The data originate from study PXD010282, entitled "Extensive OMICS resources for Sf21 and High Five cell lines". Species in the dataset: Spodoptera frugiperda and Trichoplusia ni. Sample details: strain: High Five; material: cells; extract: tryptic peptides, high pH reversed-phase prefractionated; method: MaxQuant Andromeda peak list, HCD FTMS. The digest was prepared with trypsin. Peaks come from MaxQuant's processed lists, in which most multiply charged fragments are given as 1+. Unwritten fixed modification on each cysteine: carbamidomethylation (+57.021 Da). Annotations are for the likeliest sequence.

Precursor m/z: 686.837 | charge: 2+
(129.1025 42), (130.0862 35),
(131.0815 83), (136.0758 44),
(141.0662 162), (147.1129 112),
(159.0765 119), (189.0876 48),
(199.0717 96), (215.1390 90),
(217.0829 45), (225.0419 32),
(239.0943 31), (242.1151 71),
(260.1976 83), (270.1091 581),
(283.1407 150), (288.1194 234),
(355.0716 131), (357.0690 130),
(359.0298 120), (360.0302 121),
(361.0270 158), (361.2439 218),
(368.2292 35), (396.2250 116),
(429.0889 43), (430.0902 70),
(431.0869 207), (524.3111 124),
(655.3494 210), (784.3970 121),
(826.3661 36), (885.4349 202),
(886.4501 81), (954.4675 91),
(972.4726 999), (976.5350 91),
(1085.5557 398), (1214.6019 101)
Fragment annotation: y1 147.1129 | y2 260.1976 | y3 361.2439 | y4 524.3111 | y5 655.3494 | y6 784.3970 | y7 885.4349 | y8 972.4726 | y9 1085.5557 | y10 1214.6019 | b2 159.0765 | b3 288.1194 | y1-H2O 129.1025 | y1-NH3 130.0862 | y8-H2O 954.4675 | b2-H2O 141.0662 | b3-H2O 270.1091 | a2 131.0815 | internal ST 189.0876 | internal SE-H2O 199.0717 | internal TL 215.1390 | internal SE 217.0829 | imm(Y) 136.0758
Top hit: ASELSTEMYTLK (confidence 99%)
Molecular formula: C59H97N13O22S | Calculated mass: 1371.6592 Da | Matched intensity: 72% | Bond coverage: 10 of 11 | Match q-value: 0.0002 | Order not fixed by the main ion series: A1-S2